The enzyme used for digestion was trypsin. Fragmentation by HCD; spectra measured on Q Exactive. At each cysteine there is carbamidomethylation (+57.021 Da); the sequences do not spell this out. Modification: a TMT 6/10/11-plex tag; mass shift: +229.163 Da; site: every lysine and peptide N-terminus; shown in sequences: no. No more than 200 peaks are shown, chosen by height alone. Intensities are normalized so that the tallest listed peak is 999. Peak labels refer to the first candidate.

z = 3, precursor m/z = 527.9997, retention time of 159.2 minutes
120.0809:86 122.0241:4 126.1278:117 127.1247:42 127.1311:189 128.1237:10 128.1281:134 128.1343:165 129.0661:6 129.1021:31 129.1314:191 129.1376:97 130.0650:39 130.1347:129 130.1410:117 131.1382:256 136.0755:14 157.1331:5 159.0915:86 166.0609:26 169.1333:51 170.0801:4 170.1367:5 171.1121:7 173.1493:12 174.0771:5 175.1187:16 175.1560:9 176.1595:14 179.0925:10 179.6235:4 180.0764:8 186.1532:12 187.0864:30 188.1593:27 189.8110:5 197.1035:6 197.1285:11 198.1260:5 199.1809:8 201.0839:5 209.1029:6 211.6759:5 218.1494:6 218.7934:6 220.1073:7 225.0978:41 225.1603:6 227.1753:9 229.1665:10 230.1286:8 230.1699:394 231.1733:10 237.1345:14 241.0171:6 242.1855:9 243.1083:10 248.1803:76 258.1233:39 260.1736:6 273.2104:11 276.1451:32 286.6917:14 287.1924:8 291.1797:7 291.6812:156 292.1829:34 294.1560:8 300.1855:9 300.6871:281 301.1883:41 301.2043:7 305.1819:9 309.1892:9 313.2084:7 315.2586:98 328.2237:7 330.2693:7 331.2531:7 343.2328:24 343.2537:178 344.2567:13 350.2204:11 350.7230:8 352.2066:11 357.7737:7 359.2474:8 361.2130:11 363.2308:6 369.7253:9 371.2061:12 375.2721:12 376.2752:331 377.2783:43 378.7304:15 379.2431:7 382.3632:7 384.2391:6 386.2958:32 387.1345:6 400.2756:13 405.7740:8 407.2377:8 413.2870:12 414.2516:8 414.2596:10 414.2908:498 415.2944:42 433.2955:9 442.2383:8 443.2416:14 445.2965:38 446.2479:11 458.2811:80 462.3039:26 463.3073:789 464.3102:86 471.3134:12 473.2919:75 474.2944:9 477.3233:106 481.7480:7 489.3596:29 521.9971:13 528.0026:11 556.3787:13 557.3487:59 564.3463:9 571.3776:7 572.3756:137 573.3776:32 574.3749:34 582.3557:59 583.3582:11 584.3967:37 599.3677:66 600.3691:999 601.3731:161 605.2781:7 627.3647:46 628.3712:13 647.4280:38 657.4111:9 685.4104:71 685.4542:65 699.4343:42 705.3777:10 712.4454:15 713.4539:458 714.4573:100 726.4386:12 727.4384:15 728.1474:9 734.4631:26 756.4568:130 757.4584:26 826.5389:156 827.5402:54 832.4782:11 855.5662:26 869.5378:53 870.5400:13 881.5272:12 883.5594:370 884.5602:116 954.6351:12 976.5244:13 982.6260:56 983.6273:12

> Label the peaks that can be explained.
376.28: y1 +K; 463.31: y2 +S; 300.69: y3(2+) +H; 699.43: y4 +V; 350.22: y4(2+); 756.46: y5 +G; 378.73: y5(2+); 869.54: y6 +L; 343.25: b1 +I; 414.29: b2 +A; 600.37: b3 +W; 713.45: b4 +I; 826.54: b5 +L; 883.56: b6 +G; 982.63: b7 +V; 359.25: y1-NH3; 445.30: y2-H2O; 291.68: y3-H2O(2+); 369.73: y5-H2O(2+); 582.36: b3-H2O; 315.26: a1; 386.30: a2; 572.38: a3; 685.45: a4; 855.57: a6; 954.64: a7; 522.00: precursor-H2O(3+); 528.00: precursor(3+); 171.11: internal LG; 197.10: internal HS-CO; 199.18: internal IL-CO; 225.10: internal HS; 227.18: internal IL; 230.13: internal AW-CO; 237.13: internal VH; 258.12: internal AW; 294.16: internal GVH; 371.21: internal AWI; 407.24: internal LGVH; 159.09: Imm-W; 230.17: intact tag; 126.13: tag reporter; 127.12: tag reporter; 127.13: tag reporter; 128.12: tag reporter; 128.13: tag reporter; 128.13: tag reporter; 129.13: tag reporter; 129.14: tag reporter; 130.13: tag reporter; 130.14: tag reporter; 131.14: tag reporter; 231.17: intact tag+i; 292.18: y3-H2O(2+)+i; 301.19: y3(2+)+i; 344.26: b1+i; 350.72: y4(2+)+i; 377.28: y1+i; 415.29: b2+i; 464.31: y2+i; 573.38: a3+i; 583.36: b3-H2O+i; 601.37: b3+i; 714.46: b4+i; 757.46: y5+i; 827.54: b5+i; 870.54: y6+i; 884.56: b6+i; 983.63: b7+i

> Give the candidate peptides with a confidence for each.
IAWILGVHSK (prob. 99%)

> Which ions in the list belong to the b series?
b1, b2, b3, b4, b5, b6 and b7.